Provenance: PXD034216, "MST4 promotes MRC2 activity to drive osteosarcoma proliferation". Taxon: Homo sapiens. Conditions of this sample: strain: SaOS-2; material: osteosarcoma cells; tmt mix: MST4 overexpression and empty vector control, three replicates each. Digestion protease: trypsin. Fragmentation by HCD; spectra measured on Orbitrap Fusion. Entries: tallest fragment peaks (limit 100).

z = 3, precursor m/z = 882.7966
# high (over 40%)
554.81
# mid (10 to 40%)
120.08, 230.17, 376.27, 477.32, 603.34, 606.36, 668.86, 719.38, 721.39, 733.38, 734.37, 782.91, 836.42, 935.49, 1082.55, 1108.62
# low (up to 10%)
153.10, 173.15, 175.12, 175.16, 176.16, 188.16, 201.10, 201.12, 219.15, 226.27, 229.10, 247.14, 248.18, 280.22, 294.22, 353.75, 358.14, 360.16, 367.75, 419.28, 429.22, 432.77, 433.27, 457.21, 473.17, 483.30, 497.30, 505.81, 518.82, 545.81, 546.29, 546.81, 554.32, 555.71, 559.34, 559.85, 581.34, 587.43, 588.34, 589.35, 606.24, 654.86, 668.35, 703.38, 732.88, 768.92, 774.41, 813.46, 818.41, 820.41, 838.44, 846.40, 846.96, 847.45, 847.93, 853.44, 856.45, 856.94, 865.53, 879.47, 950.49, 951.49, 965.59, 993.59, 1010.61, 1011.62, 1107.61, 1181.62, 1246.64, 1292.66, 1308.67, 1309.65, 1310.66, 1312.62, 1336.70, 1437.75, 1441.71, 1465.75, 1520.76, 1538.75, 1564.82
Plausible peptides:
1) [TMT6plex]-K[TMT6plex]FMQDPMEVFVDDETK[TMT6plex] 0.99
Theoretical neutral mass: 2645.3689 Da; Bond coverage: 15 of 15; Protein match: ATP-dependent RNA helicase DDX39A (DDX39A, O00148); Organism: Homo sapiens; Order not fixed by the main ion series: none
Ion assignments:
- y1, 376.27
- y2, 477.32
- y3, 606.36
- y4, 721.39
- y5, 836.42
- y6, 935.49
- y7, 1082.55
- y8, 1181.62
- y9, 1310.66
- y10, 1441.71
- y11, 1538.75
- b1, 587.43
- b1^2, 294.22
- b2^2, 367.75
- b3, 865.53
- b3^2, 433.27
- b4, 993.59
- b4^2, 497.30
- b5, 1108.62
- b5^2, 554.81
- b6^2, 603.34
- b7, 1336.70
- b7^2, 668.86
- b8, 1465.75
- b8^2, 733.38
- b9, 1564.82
- b9^2, 782.91
- b10^2, 856.45
- y4-H2O, 703.38
- y5-H2O, 818.41
- y9-H2O, 1292.66
- b5-H2O^2, 545.81
- b9-NH3^2, 774.41
- b10-NH3^2, 847.93
- a4, 965.59
- a8, 1437.75
- internal VF-CO, 219.15
- internal VF, 247.14
- internal PME, 358.14
- internal MEV, 360.16
- internal PMEV, 457.21
- internal DPME, 473.17
- F immonium, 120.08
- cleaved tag, 230.17